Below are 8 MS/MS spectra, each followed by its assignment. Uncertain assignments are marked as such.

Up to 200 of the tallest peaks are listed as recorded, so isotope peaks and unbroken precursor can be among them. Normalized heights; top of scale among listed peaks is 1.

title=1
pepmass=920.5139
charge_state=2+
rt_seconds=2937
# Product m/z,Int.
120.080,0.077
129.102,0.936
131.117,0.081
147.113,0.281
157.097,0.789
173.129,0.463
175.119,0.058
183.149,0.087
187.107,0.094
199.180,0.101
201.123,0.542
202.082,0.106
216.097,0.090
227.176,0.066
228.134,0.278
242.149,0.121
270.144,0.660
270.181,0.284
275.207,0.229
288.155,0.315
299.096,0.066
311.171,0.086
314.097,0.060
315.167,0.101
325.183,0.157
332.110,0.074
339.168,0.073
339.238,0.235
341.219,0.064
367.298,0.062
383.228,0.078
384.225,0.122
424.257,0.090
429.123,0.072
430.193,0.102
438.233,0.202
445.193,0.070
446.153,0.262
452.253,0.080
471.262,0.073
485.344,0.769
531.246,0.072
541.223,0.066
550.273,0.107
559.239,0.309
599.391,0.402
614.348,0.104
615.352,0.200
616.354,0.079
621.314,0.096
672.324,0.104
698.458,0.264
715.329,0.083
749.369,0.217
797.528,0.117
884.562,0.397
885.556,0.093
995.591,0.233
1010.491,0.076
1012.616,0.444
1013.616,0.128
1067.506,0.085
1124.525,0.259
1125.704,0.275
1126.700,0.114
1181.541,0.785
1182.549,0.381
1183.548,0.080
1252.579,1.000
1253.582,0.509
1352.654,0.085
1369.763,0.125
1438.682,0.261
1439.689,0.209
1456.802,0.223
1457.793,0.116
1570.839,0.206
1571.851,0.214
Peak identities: y1 +K at 147.113 | y2 +K at 275.207 | y4 +PI at 485.344 | y5 +N at 599.391 | y6 +V at 698.458 | y7 +V at 797.528 | y8 +S at 884.562 | y9 +Q at 1012.616 | y10 +I at 1125.704 | y12 +DE at 1369.763 | y13 +S at 1456.802 | y14 +N at 1570.839 | b1 +[+43.0058]-I at 157.097 | b2 +I at 270.181 | b3 +N at 384.225 | b4 +S at 471.262 | b6 +DE at 715.329 | y9-NH3 at 995.591 | a1 at 129.102 | int(SV) at 187.107 | int(NS) at 202.082 | int(QS) at 216.097 | int(IN) at 228.134 | int(IQ) at 242.149 | int(VNP) at 311.171 | int(SDE-H2O) at 314.097 | int(INS) at 315.167 | int(SDE) at 332.110 | int(PIK) at 339.238 | int(VNPI) at 424.257 | int(INSD) at 430.193 | int(SDEI) at 445.193 | int(NSDE) at 446.153 | y9 isotope at 1013.616 | y10 isotope at 1126.700 | y14 isotope at 1571.851
Ranking:
- [+43.0058]-IINSDEIQSVVNPIKK, probability 0.90
Monoisotopic mass: 1839.0102 Da

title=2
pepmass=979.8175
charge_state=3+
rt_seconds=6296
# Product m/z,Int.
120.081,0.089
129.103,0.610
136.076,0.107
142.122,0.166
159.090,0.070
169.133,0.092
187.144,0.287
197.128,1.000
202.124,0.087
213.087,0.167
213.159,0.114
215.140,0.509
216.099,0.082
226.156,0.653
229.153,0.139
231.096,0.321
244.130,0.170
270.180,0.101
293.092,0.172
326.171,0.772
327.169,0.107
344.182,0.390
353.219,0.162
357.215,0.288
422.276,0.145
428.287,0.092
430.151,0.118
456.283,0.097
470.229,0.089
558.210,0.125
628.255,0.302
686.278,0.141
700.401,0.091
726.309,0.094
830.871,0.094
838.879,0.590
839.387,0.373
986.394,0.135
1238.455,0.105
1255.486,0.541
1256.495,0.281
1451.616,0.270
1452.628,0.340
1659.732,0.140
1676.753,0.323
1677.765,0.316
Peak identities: y2 +C[+57.0215]N at 293.092 | y3 +H at 430.151 | y5 +GA at 558.210 | y7 +GA at 686.278 | y9 +WN at 986.394 | y12 +PGD at 1255.486 | y12 2+ at 628.255 | y14 +PV at 1451.616 | y14 2+ at 726.309 | y16 +PK at 1676.753 | y16 2+ at 838.879 | b2 +IT at 215.140 | b3 +E at 344.182 | b7 at 700.401 | y12-NH3 at 1238.455 | y16-NH3 at 1659.732 | b2-H2O at 197.128 | b3-H2O at 326.171 | a2 at 187.144 | int(DP) at 213.087 | int(VI) at 213.159 | int(PK) at 226.156 | int(TE) at 231.096 | int(SGV) at 244.130 | int(GVI) at 270.180 | int(ISGV) at 357.215 | int(PKPV) at 422.276 | immonium F at 120.081 | immonium W at 159.090 | y16 2+ isotope at 839.387 | y12 isotope at 1256.495 | y14 isotope at 1452.628 | y16 isotope at 1677.765
Ranking:
- ITEISGVIVSFDPKPVPGDWNGAGAHC[+57.0215]N, probability 0.90
Monoisotopic mass: 2936.4127 Da

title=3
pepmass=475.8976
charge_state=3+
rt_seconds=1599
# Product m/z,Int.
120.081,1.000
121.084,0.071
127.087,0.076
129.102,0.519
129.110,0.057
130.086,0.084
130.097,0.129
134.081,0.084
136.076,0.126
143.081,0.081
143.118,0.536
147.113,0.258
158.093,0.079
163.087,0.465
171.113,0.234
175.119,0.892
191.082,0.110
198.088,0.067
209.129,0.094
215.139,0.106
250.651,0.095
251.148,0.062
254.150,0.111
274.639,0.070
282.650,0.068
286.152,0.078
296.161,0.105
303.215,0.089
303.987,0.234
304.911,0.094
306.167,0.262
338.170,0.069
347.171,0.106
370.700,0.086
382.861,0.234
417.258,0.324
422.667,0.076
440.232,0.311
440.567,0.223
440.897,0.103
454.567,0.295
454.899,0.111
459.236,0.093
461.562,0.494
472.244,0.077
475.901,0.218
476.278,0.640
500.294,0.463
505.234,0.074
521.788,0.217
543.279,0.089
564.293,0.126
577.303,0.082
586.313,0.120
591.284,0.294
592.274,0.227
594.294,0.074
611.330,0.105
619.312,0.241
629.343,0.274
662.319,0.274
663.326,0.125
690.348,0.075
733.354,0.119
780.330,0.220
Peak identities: y1 +R at 175.119 | y2 +K at 303.215 | y3 +N at 417.258 | y3 2+ at 209.129 | y4 +M[+15.9949] at 564.293 | y4 2+ at 282.650 | y5 2+ +E at 347.171 | b4 at 591.284 | b5 +A at 662.319 | b6 +A at 733.354 | y1-NH3 at 158.093 | y4-CH4SO at 500.294 | y4-CH4SO 2+ at 250.651 | y5-CH4SO at 629.343 | y5-H2O 2+ at 338.170 | precursor-CH4SO 3+ at 454.567 | precursor 3+ at 475.901 | immonium F at 120.081 | immonium F isotope at 121.084 | precursor-CH4SO 3+ isotope at 454.899 | b5 isotope at 663.326
Ranking:
- [+57.0215]-FEKEAAEM[+15.9949]NKR, probability 0.55
- FE[+57.0215]KEAAEM[+15.9949]NKR, probability 0.05
- FEK[+57.0215]EAAEM[+15.9949]NKR, probability 0.05
- FEKE[+57.0215]AAEM[+15.9949]NKR, probability 0.05
- something unlisted, probability 0.30

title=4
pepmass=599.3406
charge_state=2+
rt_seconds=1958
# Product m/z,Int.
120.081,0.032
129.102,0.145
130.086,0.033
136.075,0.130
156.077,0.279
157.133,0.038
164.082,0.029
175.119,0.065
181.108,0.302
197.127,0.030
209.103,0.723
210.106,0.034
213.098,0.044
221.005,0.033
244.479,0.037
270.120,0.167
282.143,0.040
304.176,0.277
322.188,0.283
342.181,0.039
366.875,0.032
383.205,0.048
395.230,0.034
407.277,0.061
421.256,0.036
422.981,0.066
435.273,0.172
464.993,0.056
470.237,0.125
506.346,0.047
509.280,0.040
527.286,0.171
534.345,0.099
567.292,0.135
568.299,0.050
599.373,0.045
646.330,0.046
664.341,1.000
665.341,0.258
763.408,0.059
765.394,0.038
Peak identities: y1 +H at 156.077 | y2 +G at 213.098 | y3 +G at 270.120 | y4 +L at 383.205 | y5 +S at 470.237 | y6 +P at 567.292 | y7 +P at 664.341 | y8 +V at 763.408 | b2 +HA at 209.103 | b3 +L at 322.188 | b4 +I at 435.273 | b5 +V at 534.345 | y7-H2O at 646.330 | b3-H2O at 304.176 | a2 at 181.108 | a4 at 407.277 | a5 at 506.346 | int(VP) at 197.127 | int(PPS) at 282.143 | int(PPSL) at 395.230 | b2 isotope at 210.106 | y6 isotope at 568.299 | y7 isotope at 665.341
Ranking:
- HALIVPPSLGGH, probability 0.99
Monoisotopic mass: 1196.6666 Da

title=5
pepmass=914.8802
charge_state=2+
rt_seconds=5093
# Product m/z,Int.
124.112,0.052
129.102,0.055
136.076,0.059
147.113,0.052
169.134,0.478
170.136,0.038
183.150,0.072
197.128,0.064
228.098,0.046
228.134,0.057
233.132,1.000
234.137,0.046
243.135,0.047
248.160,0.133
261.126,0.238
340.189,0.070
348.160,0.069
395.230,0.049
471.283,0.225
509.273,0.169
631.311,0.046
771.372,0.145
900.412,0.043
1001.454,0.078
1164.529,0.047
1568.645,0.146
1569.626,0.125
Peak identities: y1 +K at 147.113 | y2 +T at 248.160 | y3 +F at 395.230 | y4 +N at 509.273 | y6 +FD at 771.372 | y7 +E at 900.412 | y8 +T at 1001.454 | y9 +Y at 1164.529 | y13 at 1568.645 | b2 +M[+15.9949]I at 261.126 | b3 +S at 348.160 | y1-H2O at 129.102 | b2-CH4SO at 197.128 | a2 at 233.132 | immonium Y at 136.076 | a2 isotope at 234.137
Ranking:
- M[+15.9949]ISDSDYTEFDNFTK, probability 0.99
Monoisotopic mass: 1827.7509 Da

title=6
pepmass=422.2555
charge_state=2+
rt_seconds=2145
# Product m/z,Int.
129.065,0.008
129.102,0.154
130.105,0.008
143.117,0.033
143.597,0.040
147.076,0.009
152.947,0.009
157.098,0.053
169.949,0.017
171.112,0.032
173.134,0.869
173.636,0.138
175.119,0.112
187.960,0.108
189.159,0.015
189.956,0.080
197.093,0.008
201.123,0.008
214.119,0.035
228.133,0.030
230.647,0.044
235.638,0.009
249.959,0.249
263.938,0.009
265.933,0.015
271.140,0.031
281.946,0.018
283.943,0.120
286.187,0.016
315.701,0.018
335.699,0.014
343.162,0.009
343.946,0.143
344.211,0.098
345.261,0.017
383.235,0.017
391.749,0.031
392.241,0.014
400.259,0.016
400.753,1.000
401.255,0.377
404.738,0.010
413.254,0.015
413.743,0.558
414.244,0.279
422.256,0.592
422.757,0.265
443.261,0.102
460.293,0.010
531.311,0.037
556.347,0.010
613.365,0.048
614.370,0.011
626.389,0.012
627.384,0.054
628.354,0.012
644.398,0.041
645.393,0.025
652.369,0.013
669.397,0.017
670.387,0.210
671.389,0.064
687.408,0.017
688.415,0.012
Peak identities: y1 +R at 175.119 | y4 +AIT at 460.293 | y4 2+ at 230.647 | y6 +NI at 687.408 | y6 2+ at 344.211 | b1 +[+43.0058]-L at 157.098 | b2 +N at 271.140 | b6 at 669.397 | y4-NH3 at 443.261 | y5-NH3 at 556.347 | y6-NH3 at 670.387 | y6-NH3 2+ at 335.699 | b6-NH3 at 652.369 | a1 at 129.102 | precursor-H2O 2+ at 413.254 | precursor-NH3 2+ at 413.743 | precursor 2+ at 422.256 | a1 isotope at 130.105 | precursor-NH3 2+ isotope at 414.244 | precursor 2+ isotope at 422.757 | y6-NH3 isotope at 671.389 | y6 isotope at 688.415
Ranking:
- [+43.0058]-LNIAITR, probability 0.85
- something unlisted, probability 0.15
Monoisotopic mass: 842.4974 Da

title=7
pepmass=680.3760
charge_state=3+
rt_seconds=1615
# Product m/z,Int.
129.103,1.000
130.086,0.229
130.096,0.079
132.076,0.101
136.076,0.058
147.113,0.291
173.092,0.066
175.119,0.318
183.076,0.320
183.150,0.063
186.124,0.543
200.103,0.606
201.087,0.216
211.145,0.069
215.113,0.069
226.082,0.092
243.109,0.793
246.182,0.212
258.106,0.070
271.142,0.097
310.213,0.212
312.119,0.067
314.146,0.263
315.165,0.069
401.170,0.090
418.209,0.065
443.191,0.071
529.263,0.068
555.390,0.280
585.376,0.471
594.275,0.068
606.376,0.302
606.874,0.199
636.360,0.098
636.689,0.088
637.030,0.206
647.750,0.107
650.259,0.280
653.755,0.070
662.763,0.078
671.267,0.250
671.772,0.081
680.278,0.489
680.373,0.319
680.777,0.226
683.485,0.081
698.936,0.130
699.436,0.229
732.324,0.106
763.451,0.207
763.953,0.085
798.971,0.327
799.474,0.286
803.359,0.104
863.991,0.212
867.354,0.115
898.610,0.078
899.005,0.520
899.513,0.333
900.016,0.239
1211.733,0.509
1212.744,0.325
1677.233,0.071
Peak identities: y1 +K at 147.113 | y2 +V at 246.182 | y5 +PIV at 555.390 | y6 +K at 683.485 | y8 +SK at 898.610 | y11 +PSE at 1211.733 | y11 2+ at 606.376 | y13 2+ +GK at 698.936 | y14 2+ +E at 763.451 | y15 2+ +A at 798.971 | y17 2+ +AE at 899.005 | b2 +[+43.0058]-AQ at 243.109 | b3 +A at 314.146 | b4 +E at 443.191 | y1-H2O at 129.103 | y1-NH3 at 130.086 | b2-NH3 at 226.082 | a2 at 215.113 | precursor 3+ at 680.373 | int(AE-CO) at 173.092 | int(AE-H2O) at 183.076 | int(PI-CO) at 183.150 | int(GK) at 186.124 | int(QA) at 200.103 | int(AE) at 201.087 | int(PI) at 211.145 | int(PIV) at 310.213 | int(EGK) at 315.165 | int(AEAE) at 401.170 | int(PSESK) at 529.263 | y11 2+ isotope at 606.874 | y14 2+ isotope at 763.953 | y15 2+ isotope at 799.474 | y17 2+ isotope at 899.513 | y17 2+ 2nd isotope at 900.016 | y11 isotope at 1212.744
Ranking:
- [+43.0058]-AQAEAEGKPSESKKPIVVK, probability 0.65
- something unlisted, probability 0.35

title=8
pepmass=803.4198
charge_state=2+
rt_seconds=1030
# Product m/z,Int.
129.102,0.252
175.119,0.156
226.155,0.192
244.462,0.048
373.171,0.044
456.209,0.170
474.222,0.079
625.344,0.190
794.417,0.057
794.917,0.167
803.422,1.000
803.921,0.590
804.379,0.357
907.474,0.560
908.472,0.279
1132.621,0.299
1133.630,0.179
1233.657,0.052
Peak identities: y1 +R at 175.119 | y6 at 625.344 | y9 +PGQ at 907.474 | y11 +PK at 1132.621 | y12 +T at 1233.657 | b3 +KED at 373.171 | b4 +T at 474.222 | b4-H2O at 456.209 | precursor-H2O 2+ at 794.417 | precursor 2+ at 803.422 | int(PK) at 226.155 | precursor 2+ isotope at 803.921 | y9 isotope at 908.472 | y11 isotope at 1133.630
Ranking:
- KEDTPKPGQPGQAPR, probability 0.90
Monoisotopic mass: 1604.8271 Da

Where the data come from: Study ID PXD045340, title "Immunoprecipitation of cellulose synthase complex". Origin (species): Arabidopsis thaliana. Recorded for this sample: material: seedlings; genotype: expressing LTi6b-GFP; treatment: control bait LTi6b-GFP; time: 10 days old; extract: GFP-Trap immunoprecipitation, on-bead trypsin digest. The proteins underwent trypsin digestion. Spectra from Q Exactive, fragmentation method HCD.